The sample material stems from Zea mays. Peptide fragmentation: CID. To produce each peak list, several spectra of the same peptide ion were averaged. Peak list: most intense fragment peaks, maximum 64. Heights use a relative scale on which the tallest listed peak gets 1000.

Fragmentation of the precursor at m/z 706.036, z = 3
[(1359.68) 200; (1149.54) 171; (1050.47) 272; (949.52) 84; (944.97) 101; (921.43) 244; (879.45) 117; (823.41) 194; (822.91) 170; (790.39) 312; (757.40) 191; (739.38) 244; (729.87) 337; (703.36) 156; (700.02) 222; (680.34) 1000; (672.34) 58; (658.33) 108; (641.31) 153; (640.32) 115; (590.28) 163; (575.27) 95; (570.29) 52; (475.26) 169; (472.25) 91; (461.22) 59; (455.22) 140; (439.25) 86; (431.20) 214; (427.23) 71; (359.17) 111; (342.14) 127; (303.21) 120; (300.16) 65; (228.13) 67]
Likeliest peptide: QVMLWVPIVEMSLDGDKR
Reliability: high, 99%
Competing matches: none close
Mods: none
Elemental formula: C94H154N24O27S2
Calculated monoisotopic mass: 2115.0857 Da
Peaks accounted for: 228.13 [b_2], 300.16 [internal-LW], 303.21 [y_2], 342.14 [b_3-NH3], 359.17 [b_3], 431.20 [internal-MLW], 439.25 [internal-PIVE], 455.22 [b_4-NH3], 461.22 [y_8²⁺], 472.25 [b_4], 475.26 [y_4], 570.29 [internal-PIVEM], 575.27 [y_10²⁺], 590.28 [y_5], 640.32 [b_5-H2O], 641.31 [b_5-NH3], 658.33 [b_5], 680.34 [y_12²⁺], 700.02 [p-H2O³⁺], 703.36 [y_6], 729.87 [y_13²⁺], 739.38 [b_6-H2O], 757.40 [b_6], 790.39 [y_7], 822.91 [y_14²⁺], 823.41 [y_14²⁺ 13C], 879.45 [y_15²⁺], 921.43 [y_8], 944.97 [y_16²⁺], 949.52 [b_8-H2O], 1050.47 [y_9], 1149.54 [y_10], 1359.68 [y_12]